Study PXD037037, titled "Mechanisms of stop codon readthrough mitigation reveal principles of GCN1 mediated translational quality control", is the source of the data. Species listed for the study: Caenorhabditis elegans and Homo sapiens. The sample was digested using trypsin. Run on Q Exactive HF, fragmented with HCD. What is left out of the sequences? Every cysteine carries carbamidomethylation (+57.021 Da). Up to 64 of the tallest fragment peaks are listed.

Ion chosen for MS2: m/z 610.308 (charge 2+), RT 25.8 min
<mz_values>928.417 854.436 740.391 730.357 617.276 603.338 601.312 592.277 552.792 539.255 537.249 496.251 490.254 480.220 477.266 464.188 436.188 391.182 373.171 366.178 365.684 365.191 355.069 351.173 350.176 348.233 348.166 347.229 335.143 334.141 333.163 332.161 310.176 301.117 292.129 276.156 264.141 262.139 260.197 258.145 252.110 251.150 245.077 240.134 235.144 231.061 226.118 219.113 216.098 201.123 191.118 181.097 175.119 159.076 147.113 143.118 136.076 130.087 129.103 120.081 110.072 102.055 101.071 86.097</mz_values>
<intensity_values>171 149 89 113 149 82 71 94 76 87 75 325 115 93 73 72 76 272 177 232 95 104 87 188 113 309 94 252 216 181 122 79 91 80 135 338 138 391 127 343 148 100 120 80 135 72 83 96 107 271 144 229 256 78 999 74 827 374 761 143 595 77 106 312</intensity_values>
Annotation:
147.113: y1 +K
262.139: y2 +D
391.182: y3 +E
490.254: y4 +V
603.338: y5 +L
740.391: y6 +H
854.436: y7 +N
496.251: y8 2+ +H
552.792: y9 2+ +L
366.178: b3 +DLH
480.220: b4 +N
617.276: b5 +H
730.357: b6 +L
365.684: b6 2+
537.249: b9 2+ +VED
129.103: y1-H2O
130.087: y1-NH3
373.171: y3-H2O
348.166: b3-H2O
201.123: a2
245.077: int(ED)
251.150: int(LH)
252.110: int(HN)
365.191: int(LHN)
86.097: Imm-L/I
102.055: Imm-E
110.072: Imm-H
Leading candidate: DLHNHLVEDK
ID confidence: secure, 99%
Chemical formula: C52H82N16O18
Monoisotopic mass: 1218.5993 Da
Share of listed intensity explained: 52%
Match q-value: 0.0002
From protein: Thioredoxin-related transmembrane protein 1 (dpy-11, G5EC91)
Residues: 159-168
Species: Caenorhabditis elegans